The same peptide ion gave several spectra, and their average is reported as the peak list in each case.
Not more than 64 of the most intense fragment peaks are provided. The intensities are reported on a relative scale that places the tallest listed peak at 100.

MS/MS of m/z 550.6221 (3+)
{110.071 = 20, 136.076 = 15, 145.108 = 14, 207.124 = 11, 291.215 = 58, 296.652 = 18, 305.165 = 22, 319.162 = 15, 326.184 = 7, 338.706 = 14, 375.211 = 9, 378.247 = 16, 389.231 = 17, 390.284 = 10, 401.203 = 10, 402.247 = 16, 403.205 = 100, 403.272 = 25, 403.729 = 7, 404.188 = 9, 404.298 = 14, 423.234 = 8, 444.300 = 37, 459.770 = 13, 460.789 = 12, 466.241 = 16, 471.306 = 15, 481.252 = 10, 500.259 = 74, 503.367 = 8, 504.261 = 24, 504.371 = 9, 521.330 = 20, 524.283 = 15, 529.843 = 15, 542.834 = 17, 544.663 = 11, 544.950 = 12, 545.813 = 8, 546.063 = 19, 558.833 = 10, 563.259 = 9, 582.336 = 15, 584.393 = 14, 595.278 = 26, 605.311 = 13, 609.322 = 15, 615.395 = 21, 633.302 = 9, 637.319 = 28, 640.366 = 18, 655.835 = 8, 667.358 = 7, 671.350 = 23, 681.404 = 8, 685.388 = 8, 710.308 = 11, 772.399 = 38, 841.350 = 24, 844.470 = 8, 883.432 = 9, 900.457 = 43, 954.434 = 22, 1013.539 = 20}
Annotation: 423.234 is y3 +FTR, 524.283 is y4 +T, 671.350 is y5 +F, 772.399 is y6 +T, 900.457 is y7 +Q, 1013.539 is y8 +L, 403.205 is b3 +[iTRAQ4plex]-GSN, 500.259 is b4 +P, 637.319 is b5 +H, 319.162 is b5^2+, 883.432 is y7-NH3, 481.252 is b8-H2O^2+, 605.311 is b10-H2O^2+, 375.211 is a3, 609.322 is a5, 544.950 is precursor-NH3^3+, 110.071 is immonium H, 145.108 is tag ion
First choice: [iTRAQ4plex]-GSNPHLQTFTFTR (very strong, 99%)
Formula: C71[13C]3H112N21[15N]O21 | Monoisotopic mass: 1648.8443 Da | Intensity explained: 40% | Cleavages seen: 8 of 12 | Stretches of unproven order: G1-N3, F11-R13

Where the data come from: Sample source (organism): Plasmodium falciparum. For these spectra the fragmentation method was HCD.